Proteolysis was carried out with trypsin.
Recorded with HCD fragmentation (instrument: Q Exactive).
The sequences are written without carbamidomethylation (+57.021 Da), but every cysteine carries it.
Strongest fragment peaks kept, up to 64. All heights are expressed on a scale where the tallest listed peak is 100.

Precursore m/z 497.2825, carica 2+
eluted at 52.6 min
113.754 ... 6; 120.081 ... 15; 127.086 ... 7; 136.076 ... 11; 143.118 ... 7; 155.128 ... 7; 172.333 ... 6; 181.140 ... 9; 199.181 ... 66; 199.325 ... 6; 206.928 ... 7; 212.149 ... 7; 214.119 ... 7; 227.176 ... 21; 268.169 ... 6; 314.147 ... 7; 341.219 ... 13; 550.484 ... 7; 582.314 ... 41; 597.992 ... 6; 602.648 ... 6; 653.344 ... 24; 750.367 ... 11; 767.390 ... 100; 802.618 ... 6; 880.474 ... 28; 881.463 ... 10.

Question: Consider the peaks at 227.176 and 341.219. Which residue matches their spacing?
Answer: The spacing comes out at 114.043. That corresponds to asparagine (N), residue mass 114.043.

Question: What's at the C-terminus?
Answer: Arginine [R].

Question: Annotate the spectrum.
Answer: y(1) at 181.140; y(2) at 268.169; y(5) at 582.314; y(6) at 653.344; y(7) at 767.390; y(8) at 880.474; b(2) at 227.176; b(3) at 341.219; y(7)-NH3 at 750.367; a(2) at 199.181; internal NAGA at 314.147

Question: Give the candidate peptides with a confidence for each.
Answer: {"ILNAGAWSR[Label:13C(6)]": 0.99}